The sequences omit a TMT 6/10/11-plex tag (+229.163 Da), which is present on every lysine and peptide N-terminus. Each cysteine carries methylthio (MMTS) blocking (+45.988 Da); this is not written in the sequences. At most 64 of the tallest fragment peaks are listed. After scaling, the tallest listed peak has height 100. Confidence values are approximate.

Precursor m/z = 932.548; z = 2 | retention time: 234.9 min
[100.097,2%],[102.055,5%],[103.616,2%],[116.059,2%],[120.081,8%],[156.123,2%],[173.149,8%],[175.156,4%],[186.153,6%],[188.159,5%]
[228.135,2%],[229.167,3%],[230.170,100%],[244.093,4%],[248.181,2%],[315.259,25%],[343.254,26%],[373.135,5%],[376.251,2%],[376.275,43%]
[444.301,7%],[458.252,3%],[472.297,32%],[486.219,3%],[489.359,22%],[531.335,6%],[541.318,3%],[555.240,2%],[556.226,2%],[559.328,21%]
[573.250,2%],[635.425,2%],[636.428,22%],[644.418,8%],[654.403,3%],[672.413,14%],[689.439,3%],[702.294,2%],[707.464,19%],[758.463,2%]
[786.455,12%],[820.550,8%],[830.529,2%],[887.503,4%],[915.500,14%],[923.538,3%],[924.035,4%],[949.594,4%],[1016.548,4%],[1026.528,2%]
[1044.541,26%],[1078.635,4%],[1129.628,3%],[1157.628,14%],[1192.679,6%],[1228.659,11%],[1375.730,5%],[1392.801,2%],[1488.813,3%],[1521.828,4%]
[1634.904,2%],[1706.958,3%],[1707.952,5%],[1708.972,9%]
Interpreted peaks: Imm-E at 102.055 | Imm-F at 120.081 | internal LN at 228.135 | intact tag at 230.170 | internal NE at 244.093 | a(1) at 315.259 | b(1) at 343.254 | internal NEE at 373.135 | y(1) at 376.275 | a(2) at 444.301 | b(2) at 472.297 | internal LNEE at 486.219 | y(2) at 489.359 | a(3) at 531.335 | b(3)-H2O at 541.318 | b(3) at 559.328 | y(3) at 636.428 | a(4) at 644.418 | b(4)-H2O at 654.403 | b(4) at 672.413 | y(4) at 707.464 | a(5) at 758.463 | b(5) at 786.455 | y(5) at 820.550 | a(6) at 887.503 | b(6) at 915.500 | parent-H2O^2 at 923.538 | parent-NH3^2 at 924.035 | y(6) at 949.594 | a(7) at 1016.548 | b(7)-H2O at 1026.528 | b(7) at 1044.541 | y(7) at 1078.635 | a(8) at 1129.628 | b(8) at 1157.628 | y(8) at 1192.679 | b(9) at 1228.659 | b(10) at 1375.730 | y(10) at 1392.801 | b(11) at 1488.813 | y(11) at 1521.828
ID: IESLNEEIAFLK
Reliability: almost certain, 99%
Alternatives: n/a
Mods: only the fixed ones; Chemical formula: C80[13C]8H144N16[15N]2O25; Theoretical neutral mass: 1863.0759 Da; Matched intensity: 87%; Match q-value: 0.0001; From protein: Desmin (DES, G1SEF9); Protein positions: 272-283; Taxon: Oryctolagus cuniculus

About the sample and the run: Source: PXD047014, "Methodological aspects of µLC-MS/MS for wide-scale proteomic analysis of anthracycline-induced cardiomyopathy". The sample was prepared from Oryctolagus cuniculus. Conditions of this sample: strain: New Zealand White; material: left ventricular myocardium; tmt channels: daunorubicin-treated and saline control, 3 animals each. Proteolysis was carried out with trypsin. Recorded with HCD fragmentation (instrument: Q Exactive).